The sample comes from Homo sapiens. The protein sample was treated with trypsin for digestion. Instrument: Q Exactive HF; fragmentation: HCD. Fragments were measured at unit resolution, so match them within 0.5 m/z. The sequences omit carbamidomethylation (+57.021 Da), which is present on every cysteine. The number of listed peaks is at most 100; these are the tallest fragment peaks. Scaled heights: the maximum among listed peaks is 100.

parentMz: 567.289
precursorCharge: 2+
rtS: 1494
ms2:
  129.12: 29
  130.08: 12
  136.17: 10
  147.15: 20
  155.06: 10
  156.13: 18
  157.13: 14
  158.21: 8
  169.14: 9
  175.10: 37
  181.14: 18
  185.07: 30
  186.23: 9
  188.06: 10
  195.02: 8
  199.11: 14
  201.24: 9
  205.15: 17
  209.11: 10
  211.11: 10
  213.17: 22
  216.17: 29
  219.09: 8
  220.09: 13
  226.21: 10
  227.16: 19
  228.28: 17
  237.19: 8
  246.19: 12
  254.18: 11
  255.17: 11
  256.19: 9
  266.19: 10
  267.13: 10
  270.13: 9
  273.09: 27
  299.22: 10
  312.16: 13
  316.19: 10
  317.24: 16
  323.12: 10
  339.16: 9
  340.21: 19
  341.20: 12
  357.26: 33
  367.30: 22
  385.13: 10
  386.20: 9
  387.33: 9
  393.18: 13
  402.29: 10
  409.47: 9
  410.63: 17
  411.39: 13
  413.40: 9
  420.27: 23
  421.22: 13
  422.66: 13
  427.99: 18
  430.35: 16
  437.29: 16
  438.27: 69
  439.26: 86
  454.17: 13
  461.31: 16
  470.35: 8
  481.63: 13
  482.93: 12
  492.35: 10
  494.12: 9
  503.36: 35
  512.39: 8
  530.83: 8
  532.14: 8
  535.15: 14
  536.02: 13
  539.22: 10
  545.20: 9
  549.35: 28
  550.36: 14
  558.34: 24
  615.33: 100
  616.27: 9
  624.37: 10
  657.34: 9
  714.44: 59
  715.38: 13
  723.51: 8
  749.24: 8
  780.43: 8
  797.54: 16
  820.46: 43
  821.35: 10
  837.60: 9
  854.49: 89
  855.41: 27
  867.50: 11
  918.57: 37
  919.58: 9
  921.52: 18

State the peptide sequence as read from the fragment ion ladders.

The precursor is at m/z 567.289, its charge is 2+, and its neutral mass is 1132.563 Da.

The y ions, taken from the C-terminus, build up from water plus a proton (19.018):
y1 175.10: +156.08 = R
y2 246.19: +71.09 = A
y3 317.24: +71.05 = A
y4 430.35: +113.11 = L/I
y6 615.33: +184.98 = maybe A + N, or G + K/Q; order not shown
y7 714.44: +99.11 = V
y9 918.57: +204.13 = maybe F + G, or G + M(+15.99); order not shown
Delta mass, final y ion to intact peptide (MH+): 215.00 = maybe K/Q + S, or N + T; order not shown

b series (read from the N-terminus; start 1.007, a proton):
b2 216.17: +215.16 = maybe K/Q + S, or N + T; order not shown
b3 273.09: +56.92 = G
b4 420.27: +147.18 = a mass that would fit F, or M(+15.99)

Reading, N- to C-terminus: <gap 215.16>G<gap 147.18>V<gap 184.98>LAAR (unresolved stretches are given as masses). Leu and Ile weigh the same, so both are written L.

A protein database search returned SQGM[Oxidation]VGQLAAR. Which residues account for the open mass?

215.16: SQ, 215.091 by calculation
147.18: M[Oxidation], 147.035 by calculation
184.98: GQ, 185.080 by calculation
Total: 1132.566 Da calculated, 1132.563 Da from the precursor.

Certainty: 0.99
Marked peaks:
y1 175.10
a2 188.06
b2-NH3 199.11
b2 216.17
y2 246.19
b3 273.09
y3-H2O 299.22
y3 317.24
b4 420.27
y4 430.35
y6 615.33
y6+i 616.27
y7 714.44
y7+i 715.38
y9 918.57
y9+i 919.58